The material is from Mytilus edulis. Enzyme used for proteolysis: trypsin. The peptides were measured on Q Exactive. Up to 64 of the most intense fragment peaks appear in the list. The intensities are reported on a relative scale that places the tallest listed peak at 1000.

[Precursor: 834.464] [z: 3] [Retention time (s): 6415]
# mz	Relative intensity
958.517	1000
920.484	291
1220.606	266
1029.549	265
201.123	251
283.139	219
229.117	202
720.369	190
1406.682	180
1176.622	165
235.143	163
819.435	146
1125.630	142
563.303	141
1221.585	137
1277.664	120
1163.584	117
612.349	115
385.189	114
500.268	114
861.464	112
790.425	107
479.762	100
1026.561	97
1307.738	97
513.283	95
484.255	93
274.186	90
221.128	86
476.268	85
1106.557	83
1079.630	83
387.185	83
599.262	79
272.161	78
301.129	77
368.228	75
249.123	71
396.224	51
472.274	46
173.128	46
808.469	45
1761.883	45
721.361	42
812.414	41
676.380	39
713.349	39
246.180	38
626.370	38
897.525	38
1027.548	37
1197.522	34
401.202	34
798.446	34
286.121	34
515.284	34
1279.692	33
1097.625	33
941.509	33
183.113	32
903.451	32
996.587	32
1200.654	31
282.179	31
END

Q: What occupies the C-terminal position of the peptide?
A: That is lysine (K).

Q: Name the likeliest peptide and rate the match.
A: VETGIIKPGMVVTFAPANISTEVK
Probability correct: 0.99
Runners-up: nothing close

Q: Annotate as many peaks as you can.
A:
246.18,y(2) +VK
476.27,y(4) +TE
563.30,y(5) +S
676.38,y(6) +I
790.43,y(7) +N
861.46,y(8) +A
958.52,y(9) +P
479.76,y(9)^2
1029.55,y(10) +A
515.28,y(10)^2
1176.62,y(11) +F
1277.66,y(12) +T
229.12,b(2) +VE
387.19,b(4) +TG
500.27,b(5) +I
1026.56,b(10)
1125.63,b(11) +V
1307.74,b(13)-H2O
201.12,a(2)
472.27,a(5)
221.13,internal TF-CO
249.12,internal TF
272.16,internal TGI
283.14,internal PAN
286.12,internal PGM
385.19,internal PGMV
396.22,internal PANI
401.20,internal ETGI
484.26,internal PGMVV

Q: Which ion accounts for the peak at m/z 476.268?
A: m/z 476.268 is labelled y(4), which refers to the last 4 residues (TEVK), charge 1+.

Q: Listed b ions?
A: b2, b4, b5, b10 and b11.

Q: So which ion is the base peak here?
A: Assignment for m/z 958.517: y(9), i.e. the last 9 residues (PANISTEVK), charge 1+.